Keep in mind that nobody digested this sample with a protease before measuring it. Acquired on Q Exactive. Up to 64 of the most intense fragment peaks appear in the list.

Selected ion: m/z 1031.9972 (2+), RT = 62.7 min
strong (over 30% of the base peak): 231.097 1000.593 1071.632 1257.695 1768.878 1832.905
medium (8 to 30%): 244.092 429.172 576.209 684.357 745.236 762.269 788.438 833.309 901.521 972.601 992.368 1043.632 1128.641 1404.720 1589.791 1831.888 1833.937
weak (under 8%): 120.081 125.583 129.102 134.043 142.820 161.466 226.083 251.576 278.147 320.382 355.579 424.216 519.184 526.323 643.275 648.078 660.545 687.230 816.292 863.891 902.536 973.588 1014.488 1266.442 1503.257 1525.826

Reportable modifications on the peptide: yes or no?
Yes. Modification(s): oxidation on M13.

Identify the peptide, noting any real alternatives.
1. GTFNVIRLVAGEM[Oxidation]GQNEPD	0.99

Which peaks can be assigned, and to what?
120.081: immonium F, 134.043: y(1), 226.083: int. NE-18, 231.097: y(2), 244.092: int. NE, 278.147: a(3), 429.172: int. GQNE, 788.438: b(7), 901.521: b(8), 972.601: a(9), 992.368: y(9), 1000.593: b(9), 1043.632: a(10), 1071.632: b(10), 1128.641: b(11), 1257.695: b(12), 1404.720: b(13), 1589.791: b(15), 1832.905: b(17)

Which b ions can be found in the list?
b7, b8, b9, b10, b11, b12, b13, b15 and b17.

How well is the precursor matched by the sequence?
Theoretical m/z = 1031.9968, thus error = +0.4 ppm.

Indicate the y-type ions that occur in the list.
y1, y2 and y9.

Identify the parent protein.
3-hydroxyacyl-CoA dehydrogenase type-2 (HSD17B10, Q99714), residues 124 to 142.